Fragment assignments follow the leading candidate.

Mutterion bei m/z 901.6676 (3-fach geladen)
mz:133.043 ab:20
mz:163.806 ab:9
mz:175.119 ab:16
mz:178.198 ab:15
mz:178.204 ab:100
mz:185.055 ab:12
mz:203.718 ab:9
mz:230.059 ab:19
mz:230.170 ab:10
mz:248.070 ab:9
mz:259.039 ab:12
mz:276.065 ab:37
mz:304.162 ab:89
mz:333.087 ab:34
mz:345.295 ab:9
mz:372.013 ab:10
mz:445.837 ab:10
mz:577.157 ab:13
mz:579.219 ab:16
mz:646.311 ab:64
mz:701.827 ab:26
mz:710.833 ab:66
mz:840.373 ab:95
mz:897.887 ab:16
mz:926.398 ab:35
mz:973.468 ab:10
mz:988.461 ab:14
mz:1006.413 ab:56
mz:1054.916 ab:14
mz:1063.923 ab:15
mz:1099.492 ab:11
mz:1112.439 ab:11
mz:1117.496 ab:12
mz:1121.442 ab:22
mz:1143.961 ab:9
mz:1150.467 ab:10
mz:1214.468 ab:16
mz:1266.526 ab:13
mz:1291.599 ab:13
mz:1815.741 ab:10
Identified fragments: [(133.043, "a1"), (175.119, "y1"), (230.170, "whole tag"), (248.070, "a2"), (276.065, "b2"), (304.162, "y2"), (333.087, "b3"), (577.157, "b5"), (579.219, "y4"), (646.311, "y8^2"), (701.827, "y9-H2O^2"), (710.833, "y9^2"), (840.373, "y12^2"), (897.887, "y13^2"), (926.398, "y14^2"), (988.461, "internal-PK(+229.16)EEC(+57.02)D"), (1006.413, "y15^2"), (1054.916, "y16-H2O^2"), (1063.923, "y16^2"), (1112.439, "y17-H2O^2"), (1121.442, "y17^2"), (1214.468, "y19^2")]
Possible sequences:
  C(+57.02)DGEDDC(+57.02)GDGSDEPK(+229.16)EEC(+57.02)DER (almost certain, 99%)
Elemental formula: C98[13C]4H156N29[15N]O50S3 | Monoisotopic mass: 2701.9853 Da | Precursor error: -1.6 ppm | Share of listed intensity explained: 70% | Bonds covered: 13 of 20 | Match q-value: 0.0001 | Taxon: Mus musculus | Precursor neutral mass: 2701.981 Da | Stretches of unproven order: C1-D2, G10-D12, P14-E17, C18-D19

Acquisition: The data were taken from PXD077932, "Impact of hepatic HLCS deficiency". The material is from Mus musculus. Enzyme: trypsin. Instrument: Orbitrap Fusion Lumos; fragmentation: HCD.